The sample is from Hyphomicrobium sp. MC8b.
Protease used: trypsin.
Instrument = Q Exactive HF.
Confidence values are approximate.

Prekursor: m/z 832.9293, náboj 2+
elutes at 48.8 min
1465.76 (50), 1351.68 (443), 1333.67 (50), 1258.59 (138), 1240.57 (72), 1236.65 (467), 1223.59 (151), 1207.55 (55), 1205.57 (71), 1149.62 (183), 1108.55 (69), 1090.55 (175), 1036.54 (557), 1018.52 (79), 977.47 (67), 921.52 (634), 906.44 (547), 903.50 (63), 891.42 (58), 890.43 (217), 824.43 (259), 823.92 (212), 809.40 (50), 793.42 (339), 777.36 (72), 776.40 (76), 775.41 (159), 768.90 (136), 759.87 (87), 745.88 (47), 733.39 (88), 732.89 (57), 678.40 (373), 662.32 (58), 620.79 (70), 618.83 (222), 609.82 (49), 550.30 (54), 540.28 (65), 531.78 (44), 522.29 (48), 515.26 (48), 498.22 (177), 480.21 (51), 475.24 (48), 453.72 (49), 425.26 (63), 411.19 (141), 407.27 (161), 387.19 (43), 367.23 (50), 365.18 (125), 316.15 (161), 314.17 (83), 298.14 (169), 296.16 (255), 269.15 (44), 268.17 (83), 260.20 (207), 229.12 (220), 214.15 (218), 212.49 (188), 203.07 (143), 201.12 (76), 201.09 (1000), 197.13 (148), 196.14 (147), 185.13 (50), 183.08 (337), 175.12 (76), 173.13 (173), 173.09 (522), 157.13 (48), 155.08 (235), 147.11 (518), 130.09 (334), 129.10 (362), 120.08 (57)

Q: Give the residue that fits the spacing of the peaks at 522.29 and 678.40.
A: Subtraction gives 156.11, which matches the residue mass of arginine (R) (156.10).

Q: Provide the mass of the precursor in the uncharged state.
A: The calculation (m/z − 1.00728) × 2 returns 1663.844 Da.

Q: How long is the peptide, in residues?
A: Number of residues: 14.

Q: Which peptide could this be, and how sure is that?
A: EALDSLDKDRDFLK
Posterior probability: 99%

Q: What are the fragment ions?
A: 120.08 = imm F, 129.10 = y1-H2O, 130.09 = y1-NH3, 147.11 = y1, 157.13 = int(AL-CO), 173.09 = a2, 173.13 = int(SL-CO), 183.08 = b2-H2O, 185.13 = int(AL), 201.09 = b2, 201.12 = int(SL), 203.07 = int(DS), 229.12 = int(LD), 260.20 = y2, 296.16 = b3-H2O, 298.14 = int(LDS-H2O), 314.17 = b3, 316.15 = int(LDS), 387.19 = int(ALDS), 407.27 = y3, 411.19 = b4-H2O, 498.22 = b5-H2O, 515.26 = int(DKDR), 522.29 = y4, 609.82 = y10-H2O²⁺, 618.83 = y10²⁺, 620.79 = b11-H2O²⁺, 678.40 = y5, 732.89 = y12²⁺, 733.39 = y12²⁺ iso1, 759.87 = b13²⁺, 775.41 = y6-H2O, 793.42 = y6, 823.92 = parent-H2O²⁺, 824.43 = parent-H2O²⁺ iso1, 903.50 = y7-H2O, 921.52 = y7, 1018.52 = y8-H2O, 1036.54 = y8, 1149.62 = y9, 1236.65 = y10, 1240.57 = b11-H2O, 1258.59 = b11, 1333.67 = y11-H2O, 1351.68 = y11

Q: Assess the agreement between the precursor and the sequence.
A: theoretical_mz=832.9281; error=+1.4 ppm.

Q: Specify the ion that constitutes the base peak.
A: m/z 201.09 is assigned as b2, that is, the first 2 residues (EA), charge 1+.

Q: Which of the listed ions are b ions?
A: b2, b3, b11 and b13.